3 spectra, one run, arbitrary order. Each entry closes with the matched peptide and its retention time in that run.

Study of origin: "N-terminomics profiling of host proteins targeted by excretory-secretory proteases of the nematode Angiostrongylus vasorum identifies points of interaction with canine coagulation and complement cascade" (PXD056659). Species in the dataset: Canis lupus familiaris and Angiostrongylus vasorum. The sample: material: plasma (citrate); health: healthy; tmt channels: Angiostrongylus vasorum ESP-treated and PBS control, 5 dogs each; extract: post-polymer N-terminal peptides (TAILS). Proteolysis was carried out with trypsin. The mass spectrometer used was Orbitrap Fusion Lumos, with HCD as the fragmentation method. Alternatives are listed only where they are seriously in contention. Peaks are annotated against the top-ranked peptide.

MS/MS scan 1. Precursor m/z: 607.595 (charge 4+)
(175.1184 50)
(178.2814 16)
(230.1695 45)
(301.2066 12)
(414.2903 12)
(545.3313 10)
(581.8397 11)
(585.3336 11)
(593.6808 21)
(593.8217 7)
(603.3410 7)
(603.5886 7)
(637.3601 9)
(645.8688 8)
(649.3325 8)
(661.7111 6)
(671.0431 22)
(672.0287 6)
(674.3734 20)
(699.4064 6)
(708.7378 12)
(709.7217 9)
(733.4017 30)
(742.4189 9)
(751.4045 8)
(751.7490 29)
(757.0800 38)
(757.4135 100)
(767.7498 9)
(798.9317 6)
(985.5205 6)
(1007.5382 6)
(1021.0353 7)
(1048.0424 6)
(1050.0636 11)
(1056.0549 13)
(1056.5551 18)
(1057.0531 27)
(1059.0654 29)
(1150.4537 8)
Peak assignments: 175.1184 (y1), 649.3325 (y5), 585.3336 (y10^3+), 1007.5382 (y12^2+), 672.0287 (y12^3+), 709.7217 (y13^3+), 301.2066 (b1), 414.2903 (b2), 545.3313 (b3), 674.3734 (b4), 581.8397 (b6^2+), 645.8688 (b7^2+), 593.6808 (b9^3+), 637.3601 (b10^3+), 671.0431 (b11^3+), 708.7378 (b12^3+), 751.7490 (b13^3+), 603.3410 (precursor-NH3^4+), 230.1695 (whole tag), 603.5886 (precursor-NH3^4+ 13C)
Leading candidate: [+229.1629]-ALMEMK[+229.1629]QMK[+229.1629]MTLER (0.99)
tR = 93.0 min

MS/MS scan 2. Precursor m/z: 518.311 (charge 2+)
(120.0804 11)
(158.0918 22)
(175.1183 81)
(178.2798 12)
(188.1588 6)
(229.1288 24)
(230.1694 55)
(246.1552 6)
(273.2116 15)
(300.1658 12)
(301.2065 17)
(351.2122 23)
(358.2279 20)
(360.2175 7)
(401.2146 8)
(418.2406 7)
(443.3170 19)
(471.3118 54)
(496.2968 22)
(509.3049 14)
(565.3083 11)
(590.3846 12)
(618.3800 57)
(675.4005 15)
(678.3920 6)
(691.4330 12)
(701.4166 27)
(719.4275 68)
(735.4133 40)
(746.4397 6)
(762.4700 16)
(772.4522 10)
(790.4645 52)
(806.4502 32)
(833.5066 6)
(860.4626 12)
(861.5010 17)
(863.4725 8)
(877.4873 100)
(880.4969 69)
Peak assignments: 175.1183 (y1), 246.1552 (y2), 418.2406 (y4), 565.3083 (y5), 678.3920 (y6), 735.4133 (y7), 301.2065 (b1), 358.2279 (b2), 471.3118 (b3), 618.3800 (b4), 719.4275 (b5), 790.4645 (b6), 861.5010 (b7), 158.0918 (y1-NH3), 229.1288 (y2-NH3), 300.1658 (y3-NH3), 401.2146 (y4-NH3), 701.4166 (b5-H2O), 772.4522 (b6-H2O), 273.2116 (a1), 443.3170 (a3), 590.3846 (a4), 691.4330 (a5), 762.4700 (a6), 833.5066 (a7), 509.3049 (precursor-H2O^2+), 120.0804 (F immonium), 230.1694 (whole tag)
Leading candidate: [+229.1629]-AGLFTAAR (0.99)
tR = 63.9 min

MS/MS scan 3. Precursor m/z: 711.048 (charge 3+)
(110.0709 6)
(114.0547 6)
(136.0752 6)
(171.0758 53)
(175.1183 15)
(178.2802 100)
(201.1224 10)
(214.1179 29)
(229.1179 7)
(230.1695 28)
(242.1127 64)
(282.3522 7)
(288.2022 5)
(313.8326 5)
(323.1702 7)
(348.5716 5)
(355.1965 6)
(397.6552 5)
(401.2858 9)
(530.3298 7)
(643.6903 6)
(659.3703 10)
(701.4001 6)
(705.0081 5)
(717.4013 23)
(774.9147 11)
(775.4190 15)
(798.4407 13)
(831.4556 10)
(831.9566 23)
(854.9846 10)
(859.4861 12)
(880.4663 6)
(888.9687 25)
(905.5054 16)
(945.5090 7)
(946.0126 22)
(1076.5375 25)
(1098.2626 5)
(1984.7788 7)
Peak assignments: 175.1183 (y1), 288.2022 (y2), 401.2858 (y3), 530.3298 (y4), 659.3703 (y5), 859.4861 (y7), 1076.5375 (y9), 717.4013 (y10^2+), 774.9147 (y11^2+), 831.4556 (y12^2+), 888.9687 (y13^2+), 945.5090 (y14^2+), 114.0547 (b1), 171.0758 (b2), 242.1127 (b3), 355.1965 (b4), 214.1179 (a3), 201.1224 (internal TV), 229.1179 (internal LD), 701.4001 (internal DLDK[+229.1629]), 230.1695 (whole tag), 775.4190 (y11^2+ 13C)
Leading candidate: [+42.0106]-AGALDLDK[+229.1629]GC[+57.0215]TVEELLR (0.99)
tR = 105.6 min